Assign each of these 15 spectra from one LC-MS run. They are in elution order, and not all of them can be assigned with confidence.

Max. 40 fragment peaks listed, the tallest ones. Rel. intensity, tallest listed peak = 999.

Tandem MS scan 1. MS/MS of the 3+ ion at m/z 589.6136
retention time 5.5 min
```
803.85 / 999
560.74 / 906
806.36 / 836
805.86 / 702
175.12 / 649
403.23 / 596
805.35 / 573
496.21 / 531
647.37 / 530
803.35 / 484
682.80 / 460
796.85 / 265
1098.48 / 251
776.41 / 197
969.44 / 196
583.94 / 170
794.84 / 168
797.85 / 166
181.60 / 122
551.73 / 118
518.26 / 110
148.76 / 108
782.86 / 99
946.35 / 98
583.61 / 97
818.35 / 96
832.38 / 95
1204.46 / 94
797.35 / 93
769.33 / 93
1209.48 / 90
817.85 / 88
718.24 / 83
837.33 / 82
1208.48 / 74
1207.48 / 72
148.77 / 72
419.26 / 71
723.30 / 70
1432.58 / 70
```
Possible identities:
- [+304.2071]-NIDEHANEDVER with a sodium ion in place of a proton (+21.982 Da) (unlocalised) (probable, 90%)
Species: Mus musculus; Precursor neutral mass: 1765.819 Da
Fragment matches: 175.12 [y1]; 403.23 [y3]; 419.26 [b1]; 518.26 [y4]; 551.73 [y9-H2O^2]; 560.74 [y9^2]; 583.61 [precursor-H2O^3]; 583.94 [precursor-NH3^3]; 647.37 [b3]; 682.80 [b9^2]; 796.85 [b11^2]; 832.38 [y7]; 969.44 [y8]

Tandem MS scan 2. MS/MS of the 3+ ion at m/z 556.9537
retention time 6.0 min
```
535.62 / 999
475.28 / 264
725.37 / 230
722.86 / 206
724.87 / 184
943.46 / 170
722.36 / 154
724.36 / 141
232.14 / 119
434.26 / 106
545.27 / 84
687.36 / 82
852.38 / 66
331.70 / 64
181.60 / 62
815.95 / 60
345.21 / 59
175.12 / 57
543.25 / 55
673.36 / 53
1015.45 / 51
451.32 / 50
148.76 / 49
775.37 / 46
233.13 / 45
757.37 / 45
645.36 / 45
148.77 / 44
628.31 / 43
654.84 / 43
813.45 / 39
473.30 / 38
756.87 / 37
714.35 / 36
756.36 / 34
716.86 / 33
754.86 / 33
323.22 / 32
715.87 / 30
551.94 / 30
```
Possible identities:
- [+304.2071]-SNRPAFM[+15.9949]PSEGR (favoured, 80%)
Precursor neutral mass: 1667.839 Da
Fragment matches: 175.12 [y1]; 232.14 [y2]; 331.70 [b3^2]; 535.62 [precursor-CH4SO^3]; 545.27 [y5]; 628.31 [y6-CH4SO]; 645.36 [b3-NH3]; 654.84 [b9^2]; 775.37 [y7-CH4SO]; 813.45 [b5-NH3]; 943.46 [y9-CH4SO]

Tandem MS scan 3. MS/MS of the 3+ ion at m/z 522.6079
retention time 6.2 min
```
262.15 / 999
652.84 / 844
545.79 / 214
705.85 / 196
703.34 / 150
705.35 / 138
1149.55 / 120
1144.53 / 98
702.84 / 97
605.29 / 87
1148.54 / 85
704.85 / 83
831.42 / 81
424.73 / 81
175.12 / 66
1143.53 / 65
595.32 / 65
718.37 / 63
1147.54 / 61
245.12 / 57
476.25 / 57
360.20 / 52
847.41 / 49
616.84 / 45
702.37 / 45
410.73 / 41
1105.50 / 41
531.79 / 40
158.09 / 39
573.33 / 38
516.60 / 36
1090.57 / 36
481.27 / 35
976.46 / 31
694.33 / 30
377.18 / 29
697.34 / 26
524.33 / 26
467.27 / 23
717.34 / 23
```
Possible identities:
- [+304.2071]-REEEIEVDSR (secure, 99%)
Modified residues: a TMTpro tag on the N-terminus; Calculated mass: 1564.8018 Da; Intensity explained: 69%; Species: Mus musculus; Precursor neutral mass: 1564.802 Da; Specificity: one end was not made by the enzyme; Order not shown by the fragments: none
Fragment matches: 158.09 [y1-NH3]; 175.12 [y1]; 245.12 [y2-NH3]; 262.15 [y2]; 360.20 [b3^2]; 377.18 [y3]; 424.73 [b4^2]; 476.25 [y4]; 481.27 [b5^2]; 516.60 [precursor-H2O^3]; 545.79 [b6^2]; 573.33 [b2-NH3]; 595.32 [b7^2]; 605.29 [y5]; 652.84 [b8^2]; 702.37 [b3-NH3]; 718.37 [y6]; 831.42 [b4-NH3]; 847.41 [y7]; 976.46 [y8]; 1090.57 [b6]; 1105.50 [y9]

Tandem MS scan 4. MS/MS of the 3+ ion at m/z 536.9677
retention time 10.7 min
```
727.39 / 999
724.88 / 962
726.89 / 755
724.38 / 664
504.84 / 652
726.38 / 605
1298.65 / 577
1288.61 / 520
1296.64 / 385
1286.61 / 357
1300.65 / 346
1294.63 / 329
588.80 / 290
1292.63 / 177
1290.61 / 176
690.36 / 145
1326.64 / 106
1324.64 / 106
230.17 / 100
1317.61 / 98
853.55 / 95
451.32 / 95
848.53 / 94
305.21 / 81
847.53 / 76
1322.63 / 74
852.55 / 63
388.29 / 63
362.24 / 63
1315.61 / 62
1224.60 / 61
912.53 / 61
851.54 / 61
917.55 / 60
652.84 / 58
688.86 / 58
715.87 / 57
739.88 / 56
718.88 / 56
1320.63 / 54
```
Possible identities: unassigned
Precursor neutral mass: 1607.881 Da

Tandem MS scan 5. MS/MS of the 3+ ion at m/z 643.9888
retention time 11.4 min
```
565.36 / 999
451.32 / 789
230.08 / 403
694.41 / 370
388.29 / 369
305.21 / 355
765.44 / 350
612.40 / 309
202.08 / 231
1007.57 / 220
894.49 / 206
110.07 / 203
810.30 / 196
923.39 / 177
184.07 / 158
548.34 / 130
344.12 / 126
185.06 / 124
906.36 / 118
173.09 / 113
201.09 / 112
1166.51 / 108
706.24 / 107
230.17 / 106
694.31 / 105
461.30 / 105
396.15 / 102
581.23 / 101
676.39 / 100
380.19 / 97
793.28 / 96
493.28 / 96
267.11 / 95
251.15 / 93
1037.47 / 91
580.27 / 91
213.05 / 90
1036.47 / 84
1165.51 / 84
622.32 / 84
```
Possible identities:
- NDNAEEHLLEAENK[+304.2071] (secure, 99%)
Modified residues: a TMTpro tag on K14; Calculated mass: 1928.9400 Da; Intensity explained: 79%; Species: Mus musculus; Precursor neutral mass: 1928.945 Da; Order not shown by the fragments: N1-D2, A4-H7
Fragment matches: 110.07 [Imm-H]; 173.09 [internal AE-CO]; 201.09 [internal AE]; 202.08 [a2]; 213.05 [b2-NH3]; 230.08 [b2]; 251.15 [internal HL]; 267.11 [internal EH]; 305.21 [intact tag]; 344.12 [b3]; 380.19 [internal EHL]; 396.15 [internal EEH]; 451.32 [y1]; 493.28 [internal EHLL]; 548.34 [y2-NH3]; 565.36 [y2]; 676.39 [y3-H2O]; 694.41 [y3]; 765.44 [y4]; 793.28 [b7-NH3]; 810.30 [b7]; 894.49 [y5]; 906.36 [b8-NH3]; 923.39 [b8]; 1007.57 [y6]; 1036.47 [b9]; 1037.47 [b9 M+1]; 1165.51 [b10]; 1166.51 [b10 M+1]

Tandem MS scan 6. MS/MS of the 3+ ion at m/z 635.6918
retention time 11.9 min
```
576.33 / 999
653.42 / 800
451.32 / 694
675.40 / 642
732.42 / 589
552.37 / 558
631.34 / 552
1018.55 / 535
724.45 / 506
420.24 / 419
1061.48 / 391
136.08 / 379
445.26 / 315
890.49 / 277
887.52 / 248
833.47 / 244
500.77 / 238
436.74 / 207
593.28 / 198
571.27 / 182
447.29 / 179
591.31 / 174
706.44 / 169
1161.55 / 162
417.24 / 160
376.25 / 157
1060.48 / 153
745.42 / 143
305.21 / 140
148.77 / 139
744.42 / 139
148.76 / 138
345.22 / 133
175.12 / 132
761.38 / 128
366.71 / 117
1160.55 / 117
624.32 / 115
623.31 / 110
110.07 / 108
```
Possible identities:
- [+304.2071]-AAEVGTGQYATTK[+304.2071] (secure, 99%)
Modified residues: a TMTpro tag on the N-terminus and a TMTpro tag on K13; Calculated mass: 1904.0500 Da; Intensity explained: 60%; Precursor neutral mass: 1904.054 Da; Specificity: one end was not made by the enzyme; Order not shown by the fragments: none
Fragment matches: 136.08 [Imm-Y]; 305.21 [intact tag]; 376.25 [b1]; 447.29 [b2]; 451.32 [y1]; 552.37 [y2]; 576.33 [b3]; 653.42 [y3]; 675.40 [b4]; 706.44 [y4-H2O]; 724.45 [y4]; 732.42 [b5]; 833.47 [b6]; 887.52 [y5]; 890.49 [b7]; 1018.55 [b8]

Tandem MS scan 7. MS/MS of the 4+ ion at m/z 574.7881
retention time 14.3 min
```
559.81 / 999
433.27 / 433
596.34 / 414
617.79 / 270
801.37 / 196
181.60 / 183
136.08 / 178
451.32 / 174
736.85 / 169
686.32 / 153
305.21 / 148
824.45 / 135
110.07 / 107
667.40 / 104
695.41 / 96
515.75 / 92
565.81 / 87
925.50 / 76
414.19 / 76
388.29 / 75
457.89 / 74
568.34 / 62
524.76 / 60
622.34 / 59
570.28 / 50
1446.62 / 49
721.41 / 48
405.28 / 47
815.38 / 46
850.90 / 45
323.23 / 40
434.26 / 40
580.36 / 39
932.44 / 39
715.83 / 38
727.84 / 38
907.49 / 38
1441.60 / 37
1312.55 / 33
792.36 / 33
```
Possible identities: no peptide assigned
Precursor neutral mass: 2295.123 Da

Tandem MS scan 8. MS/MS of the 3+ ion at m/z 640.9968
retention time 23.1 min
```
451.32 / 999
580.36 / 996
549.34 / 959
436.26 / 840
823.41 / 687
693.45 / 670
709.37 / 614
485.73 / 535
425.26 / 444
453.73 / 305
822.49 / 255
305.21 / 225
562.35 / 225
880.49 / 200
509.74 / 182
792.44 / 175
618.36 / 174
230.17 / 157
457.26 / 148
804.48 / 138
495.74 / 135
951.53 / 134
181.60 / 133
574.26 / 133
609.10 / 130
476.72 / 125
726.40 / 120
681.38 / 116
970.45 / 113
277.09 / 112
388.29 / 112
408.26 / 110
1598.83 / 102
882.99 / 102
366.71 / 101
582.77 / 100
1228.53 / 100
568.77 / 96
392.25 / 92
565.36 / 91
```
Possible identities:
- [+304.2071]-MIC[+57.0215]NM[+15.9949]EELEK[+304.2071] (secure, 99%)
Modified residues: a TMTpro tag on the N-terminus, carbamidomethylation on C3, oxidation on M5 and a TMTpro tag on K10; Calculated mass: 1919.9652 Da; Intensity explained: 65%; Species: Mus musculus; Precursor neutral mass: 1919.969 Da; Specificity: one end was not made by the enzyme; Order not shown by the fragments: none
Fragment matches: 277.09 [internal M[+15.9949]E]; 305.21 [intact tag]; 408.26 [a1]; 436.26 [b1]; 451.32 [y1]; 549.34 [b2]; 562.35 [y2-H2O]; 580.36 [y2]; 681.38 [a3]; 693.45 [y3]; 709.37 [b3]; 804.48 [y4-H2O]; 822.49 [y4]; 823.41 [b4]; 951.53 [y5]; 970.45 [b5]; 1228.53 [b7]

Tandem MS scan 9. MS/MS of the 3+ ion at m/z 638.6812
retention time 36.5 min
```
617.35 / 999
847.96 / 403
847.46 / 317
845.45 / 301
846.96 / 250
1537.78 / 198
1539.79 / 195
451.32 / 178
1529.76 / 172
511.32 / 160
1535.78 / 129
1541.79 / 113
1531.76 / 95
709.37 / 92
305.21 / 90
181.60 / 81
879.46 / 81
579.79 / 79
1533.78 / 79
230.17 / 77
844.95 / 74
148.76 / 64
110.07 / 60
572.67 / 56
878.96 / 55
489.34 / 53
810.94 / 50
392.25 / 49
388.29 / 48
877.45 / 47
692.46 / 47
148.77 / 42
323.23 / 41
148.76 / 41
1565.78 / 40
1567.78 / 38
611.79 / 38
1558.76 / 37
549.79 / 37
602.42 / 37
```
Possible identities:
- [+304.2071]-SFM[+15.9949]ALSQDIQK[+304.2071] with a sodium ion in place of a proton (+21.982 Da); the site is not settled (outside chance, 30%)
Precursor neutral mass: 1913.022 Da
Fragment matches: 305.21 [intact tag]; 392.25 [b1]; 451.32 [y1]; 511.32 [a2]; 617.35 [precursor-CH4SO^3]; 692.46 [y3]

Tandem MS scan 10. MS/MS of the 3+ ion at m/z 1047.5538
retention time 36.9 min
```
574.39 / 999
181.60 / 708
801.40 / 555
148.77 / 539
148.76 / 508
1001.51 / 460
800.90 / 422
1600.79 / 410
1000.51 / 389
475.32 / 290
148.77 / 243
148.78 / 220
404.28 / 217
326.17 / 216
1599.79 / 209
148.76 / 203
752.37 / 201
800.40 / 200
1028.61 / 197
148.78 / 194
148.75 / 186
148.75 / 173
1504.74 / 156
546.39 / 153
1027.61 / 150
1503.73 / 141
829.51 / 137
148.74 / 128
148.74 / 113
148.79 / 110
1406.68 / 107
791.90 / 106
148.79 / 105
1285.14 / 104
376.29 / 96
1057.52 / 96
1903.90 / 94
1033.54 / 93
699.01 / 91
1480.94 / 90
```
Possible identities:
- [+304.2071]-VAVPTGPTPLDSTPPGGGPHPLTGQEEAR as its M+1 isotope (probable, 90%)
Modified residues: a TMTpro tag on the N-terminus; Calculated mass: 3138.6270 Da; Intensity explained: 52%; Species: Mus musculus; Precursor neutral mass: 3139.640 Da (M+1 peak); Order not shown by the fragments: P4-G6, P7-T8, P9-T13, P14-H20, P21-R29
Fragment matches: 326.17 [internal PLD]; 376.29 [a1]; 404.28 [b1]; 475.32 [b2]; 546.39 [a3]; 574.39 [b3]; 800.40 [y16^2]; 800.90 [y16^2 M+1]; 801.40 [y16^2 M+2]; 829.51 [b6]; 1000.51 [y9]; 1001.51 [y9 M+1]; 1027.61 [b8]; 1028.61 [b8 M+1]; 1599.79 [y16]; 1600.79 [y16 M+1]

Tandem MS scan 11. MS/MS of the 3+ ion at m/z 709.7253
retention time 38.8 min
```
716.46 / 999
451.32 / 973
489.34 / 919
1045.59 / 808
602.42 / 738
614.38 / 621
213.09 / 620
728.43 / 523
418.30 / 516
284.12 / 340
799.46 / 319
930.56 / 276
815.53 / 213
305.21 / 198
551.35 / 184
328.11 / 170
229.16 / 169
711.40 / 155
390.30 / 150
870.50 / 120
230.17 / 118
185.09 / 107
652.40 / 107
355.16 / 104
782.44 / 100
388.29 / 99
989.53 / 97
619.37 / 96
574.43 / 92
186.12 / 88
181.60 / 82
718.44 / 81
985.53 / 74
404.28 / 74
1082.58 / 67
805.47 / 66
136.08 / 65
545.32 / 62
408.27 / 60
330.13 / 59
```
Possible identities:
- [+304.2071]-IAINVDDPDAANYK[+304.2071] (secure, 99%)
Modified residues: a TMTpro tag on the N-terminus and a TMTpro tag on K14; Calculated mass: 2126.1505 Da; Intensity explained: 87%; Species: Mus musculus; Precursor neutral mass: 2126.154 Da; Specificity: one end was not made by the enzyme; Order not shown by the fragments: none
Fragment matches: 136.08 [Imm-Y]; 185.09 [internal DP-CO]; 213.09 [internal DP]; 284.12 [internal PDA]; 305.21 [intact tag]; 328.11 [internal DDP]; 330.13 [internal VDD]; 355.16 [internal PDAA]; 390.30 [a1]; 418.30 [b1]; 451.32 [y1]; 489.34 [b2]; 574.43 [a3]; 602.42 [b3]; 614.38 [y2]; 711.40 [y3-NH3]; 716.46 [b4]; 728.43 [y3]; 782.44 [y4-NH3]; 799.46 [y4]; 815.53 [b5]; 870.50 [y5]; 930.56 [b6]; 985.53 [y6]; 1045.59 [b7]; 1082.58 [y7]

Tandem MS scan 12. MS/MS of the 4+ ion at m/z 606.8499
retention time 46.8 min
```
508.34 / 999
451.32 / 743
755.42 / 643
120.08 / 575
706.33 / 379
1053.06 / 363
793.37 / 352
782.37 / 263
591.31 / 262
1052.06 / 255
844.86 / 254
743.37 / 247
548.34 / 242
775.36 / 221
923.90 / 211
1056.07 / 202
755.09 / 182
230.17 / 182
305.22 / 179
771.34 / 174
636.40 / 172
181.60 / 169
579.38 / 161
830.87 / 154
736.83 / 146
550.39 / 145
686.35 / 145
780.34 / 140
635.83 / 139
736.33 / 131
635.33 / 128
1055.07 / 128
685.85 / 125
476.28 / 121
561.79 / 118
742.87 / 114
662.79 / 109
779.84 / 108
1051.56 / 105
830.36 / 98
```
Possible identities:
- [+304.2071]-TC[+57.0215]TDIK[+304.2071]PEWLVK[+304.2071] with a sodium ion in place of a proton (+21.982 Da) (unlocalised) (outside chance, 30%)
Precursor neutral mass: 2423.370 Da
Fragment matches: 305.22 [intact tag]; 451.32 [y1]; 548.34 [y8^3]; 550.39 [y2]; 782.37 [b4]

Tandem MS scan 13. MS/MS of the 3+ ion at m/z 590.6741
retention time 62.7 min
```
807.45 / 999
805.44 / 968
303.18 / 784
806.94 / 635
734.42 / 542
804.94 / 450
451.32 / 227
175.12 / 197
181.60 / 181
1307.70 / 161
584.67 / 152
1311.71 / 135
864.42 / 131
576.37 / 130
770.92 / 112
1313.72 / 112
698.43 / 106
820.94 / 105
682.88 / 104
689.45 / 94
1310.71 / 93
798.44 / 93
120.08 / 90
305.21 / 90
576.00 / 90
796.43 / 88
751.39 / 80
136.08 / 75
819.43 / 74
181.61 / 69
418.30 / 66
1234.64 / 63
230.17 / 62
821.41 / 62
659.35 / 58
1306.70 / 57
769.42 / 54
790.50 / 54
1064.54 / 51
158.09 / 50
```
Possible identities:
- [+304.2071]-TLGLTVSLIQDAGR and a sodium ion in place of a proton (+21.982 Da), position not fixed by the fragments (uncertain, 40%)
Precursor neutral mass: 1769.000 Da
Fragment matches: 158.09 [y1-NH3]; 175.12 [y1]; 303.18 [y3]; 305.21 [intact tag]; 576.37 [b3]; 584.67 [precursor-H2O^3]; 682.88 [y13^2]; 689.45 [b4]; 790.50 [b5]; 864.42 [y8-NH3]; 1064.54 [y10-NH3]; 1234.64 [y12-NH3]

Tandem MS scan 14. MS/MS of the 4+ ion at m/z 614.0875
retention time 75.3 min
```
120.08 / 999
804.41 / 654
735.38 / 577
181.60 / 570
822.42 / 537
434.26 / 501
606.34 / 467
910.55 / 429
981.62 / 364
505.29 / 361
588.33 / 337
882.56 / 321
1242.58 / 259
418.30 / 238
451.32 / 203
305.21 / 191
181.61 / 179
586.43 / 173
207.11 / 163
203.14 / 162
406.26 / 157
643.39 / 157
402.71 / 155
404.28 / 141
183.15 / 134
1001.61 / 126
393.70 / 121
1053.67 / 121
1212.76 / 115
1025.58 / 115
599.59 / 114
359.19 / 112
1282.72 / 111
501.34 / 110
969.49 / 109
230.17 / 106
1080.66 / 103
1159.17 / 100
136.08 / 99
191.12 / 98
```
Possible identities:
- [+304.2071]-EATESFASDPILYRPVAVAL (probable, 90%)
Modified residues: a TMTpro tag on the N-terminus; Calculated mass: 2452.3174 Da; Intensity explained: 56%; Species: Mus musculus; Precursor neutral mass: 2452.321 Da; Specificity: one end was not made by the enzyme; Order not shown by the fragments: A7-D9, P10-I11, L12-V18, A19-L20
Fragment matches: 120.08 [Imm-F]; 136.08 [Imm-Y]; 203.14 [y2]; 305.21 [intact tag]; 406.26 [a1]; 434.26 [b1]; 505.29 [b2]; 588.33 [b3-H2O]; 606.34 [b3]; 643.39 [internal PILYR]; 735.38 [b4]; 804.41 [b5-H2O]; 822.42 [b5]; 969.49 [b6]; 1001.61 [y9]; 1242.58 [b9]

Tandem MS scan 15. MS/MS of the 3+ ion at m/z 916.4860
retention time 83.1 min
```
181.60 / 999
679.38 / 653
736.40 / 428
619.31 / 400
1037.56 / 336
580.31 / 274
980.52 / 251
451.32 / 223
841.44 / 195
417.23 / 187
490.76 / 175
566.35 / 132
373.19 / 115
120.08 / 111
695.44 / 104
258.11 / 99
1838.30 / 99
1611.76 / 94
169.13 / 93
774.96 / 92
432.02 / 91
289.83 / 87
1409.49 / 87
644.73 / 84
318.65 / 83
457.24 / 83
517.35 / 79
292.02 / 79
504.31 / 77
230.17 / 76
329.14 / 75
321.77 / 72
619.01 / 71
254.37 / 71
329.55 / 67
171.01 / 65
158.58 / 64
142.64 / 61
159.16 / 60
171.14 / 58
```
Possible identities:
- [+304.2071]-GSMVGPFQEAAFALPVSGMDK[+304.2071] (probable, 90%)
Modified residues: a TMTpro tag on the N-terminus and a TMTpro tag on K21; Calculated mass: 2746.4319 Da; Intensity explained: 43%; Species: Mus musculus; Precursor neutral mass: 2746.436 Da; Order not shown by the fragments: G1-M3, P6-F7, Q8-L14, P15-V16, S17-M19
Fragment matches: 120.08 [Imm-F]; 329.14 [internal QEA]; 373.19 [internal PFQ]; 451.32 [y1]; 566.35 [y2]; 580.31 [b3]; 679.38 [b4]; 736.40 [b5]; 841.44 [y5]; 980.52 [b7]; 1037.56 [y7]

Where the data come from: Biological source: Mus musculus. Proteins were subjected to digestion with trypsin. Instrument: Orbitrap Eclipse (fragmentation by HCD).